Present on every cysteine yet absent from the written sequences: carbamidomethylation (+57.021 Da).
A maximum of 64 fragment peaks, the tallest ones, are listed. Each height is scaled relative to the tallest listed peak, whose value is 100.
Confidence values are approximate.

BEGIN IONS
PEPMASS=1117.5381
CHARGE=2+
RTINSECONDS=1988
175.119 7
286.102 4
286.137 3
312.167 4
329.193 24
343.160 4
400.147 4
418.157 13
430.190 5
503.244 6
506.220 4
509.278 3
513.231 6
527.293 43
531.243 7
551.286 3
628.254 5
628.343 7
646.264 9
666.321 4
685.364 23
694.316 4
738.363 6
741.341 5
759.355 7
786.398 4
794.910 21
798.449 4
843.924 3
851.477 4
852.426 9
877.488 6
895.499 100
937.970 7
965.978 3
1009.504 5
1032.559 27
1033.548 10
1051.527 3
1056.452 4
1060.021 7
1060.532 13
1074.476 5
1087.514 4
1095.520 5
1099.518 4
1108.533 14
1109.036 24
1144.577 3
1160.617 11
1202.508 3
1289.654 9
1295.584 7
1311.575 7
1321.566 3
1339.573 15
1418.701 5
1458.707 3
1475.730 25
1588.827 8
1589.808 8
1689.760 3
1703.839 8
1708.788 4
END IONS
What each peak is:
* 175.119 = y1
* 329.193 = y3
* 527.293 = y5
* 628.343 = y6
* 685.364 = y7
* 798.449 = y8
* 895.499 = y9
* 1032.559 = y10
* 1160.617 = y11
* 1289.654 = y12
* 1418.701 = y13
* 1475.730 = y14
* 738.363 = y14++
* 1588.827 = y15
* 794.910 = y15++
* 1703.839 = y16
* 852.426 = y16++
* 965.978 = y19++
* 1009.504 = y20++
* 1060.021 = y21++
* 418.157 = b5
* 531.243 = b6
* 646.264 = b7
* 759.355 = b8
* 1074.476 = b11
* 1202.508 = b12
* 1339.573 = b13
* 312.167 = y3-NH3
* 509.278 = y5-H2O
* 877.488 = y9-H2O
* 1458.707 = y14-NH3
* 786.398 = y15-NH3++
* 843.924 = y16-NH3++
* 1051.527 = y21-NH3++
* 286.102 = b3-H2O
* 400.147 = b5-H2O
* 513.231 = b6-H2O
* 628.254 = b7-H2O
* 741.341 = b8-H2O
* 1056.452 = b11-H2O
* 1321.566 = b13-H2O
* 1689.760 = b17-H2O
* 503.244 = a6
* 1311.575 = a13
* 1108.533 = p-H2O++
* 1109.036 = p-NH3++
* 286.137 = int. GID
* 343.160 = int. GGID
Peptide: DTSGGIDLGEEQHPLGTPTPGR
ID confidence: 99%
Mods: none
Precursor neutral mass: 2233.062 Da
Residues whose order the peaks leave open: P18-T19, P20-G21

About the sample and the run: Sample details: run type: standard. Fragmentation was carried out by HCD. Sample: chemically synthesised peptides.